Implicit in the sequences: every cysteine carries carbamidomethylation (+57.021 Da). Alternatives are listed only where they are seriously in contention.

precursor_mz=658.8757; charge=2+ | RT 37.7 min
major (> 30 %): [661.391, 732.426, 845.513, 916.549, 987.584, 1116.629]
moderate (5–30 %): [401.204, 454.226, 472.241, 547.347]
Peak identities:
732.426	y7
845.513	y8
987.584	y10
916.549	y9
1116.629	y11
661.391	y6
401.204	b4
454.226	b5-H2O
472.241	b5
547.347	y5
Candidates:
#1 SLEAALANTLSVK - 99%
Precursor mass error: +1.6 ppm; Bond coverage: 7 of 12; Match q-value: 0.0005; Residues whose order the peaks leave open: S1-L2, T9-K13

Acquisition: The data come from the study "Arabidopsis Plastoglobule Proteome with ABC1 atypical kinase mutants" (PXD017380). Taxon: Arabidopsis thaliana. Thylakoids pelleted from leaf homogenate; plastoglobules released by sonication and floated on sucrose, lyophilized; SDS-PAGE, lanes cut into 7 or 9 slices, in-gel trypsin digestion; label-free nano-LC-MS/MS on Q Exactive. The sample: strain: Col-0; time: 2.5 weeks growth; medium: soil, 16 hour photoperiod. For digestion, trypsin was used. The peptides were measured on Q Exactive.